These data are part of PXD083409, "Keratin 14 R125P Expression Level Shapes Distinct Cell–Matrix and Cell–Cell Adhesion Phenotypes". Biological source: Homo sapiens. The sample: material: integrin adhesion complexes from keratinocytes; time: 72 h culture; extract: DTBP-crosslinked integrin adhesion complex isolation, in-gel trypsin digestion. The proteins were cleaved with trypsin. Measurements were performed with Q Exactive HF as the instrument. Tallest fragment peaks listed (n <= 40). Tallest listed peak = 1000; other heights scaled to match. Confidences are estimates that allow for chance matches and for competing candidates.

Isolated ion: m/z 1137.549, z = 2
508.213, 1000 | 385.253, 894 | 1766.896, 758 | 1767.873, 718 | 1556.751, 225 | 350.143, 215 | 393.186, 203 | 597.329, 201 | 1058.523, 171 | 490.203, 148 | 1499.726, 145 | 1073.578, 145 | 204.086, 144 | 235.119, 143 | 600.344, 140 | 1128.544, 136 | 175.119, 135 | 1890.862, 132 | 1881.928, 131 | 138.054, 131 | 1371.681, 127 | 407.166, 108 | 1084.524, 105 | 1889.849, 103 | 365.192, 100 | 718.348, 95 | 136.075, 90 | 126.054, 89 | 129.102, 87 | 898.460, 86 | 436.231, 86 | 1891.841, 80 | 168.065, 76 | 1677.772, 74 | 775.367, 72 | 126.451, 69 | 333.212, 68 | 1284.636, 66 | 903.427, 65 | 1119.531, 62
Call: TGPHDPLGGASSLGEATEPDPLR
Confidence: confident
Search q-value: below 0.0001
Protein match: Carboxypeptidase Z (CPZ, Q66K79)
Position in protein: 598-620
Measured neutral mass: 2273.083 Da
Residues the ladder does not order: T1-G2, P3-H4, P6-L7, G9-A10, S12-L13, G14-E15, A16-E18, P19-D20, P21-L22
Fragment matches:
m/z 175.119: y_1
m/z 235.119: PH internal
m/z 350.143: PHD internal
m/z 365.192: a_4
m/z 385.253: y_3
m/z 393.186: b_4
m/z 407.166: GPHD internal
m/z 490.203: b_5-H2O
m/z 508.213: b_5
m/z 597.329: y_5
m/z 718.348: b_7
m/z 775.367: b_8
m/z 898.460: y_8
m/z 903.427: b_10
m/z 1058.523: y_21(2+)
m/z 1084.524: y_10
m/z 1128.544: p-H2O(2+)
m/z 1284.636: y_12
m/z 1371.681: y_13
m/z 1499.726: y_15
m/z 1556.751: y_16
m/z 1677.772: b_18
m/z 1766.896: y_18
m/z 1881.928: y_19
m/z 1889.849: b_20
m/z 1890.862: b_20 iso1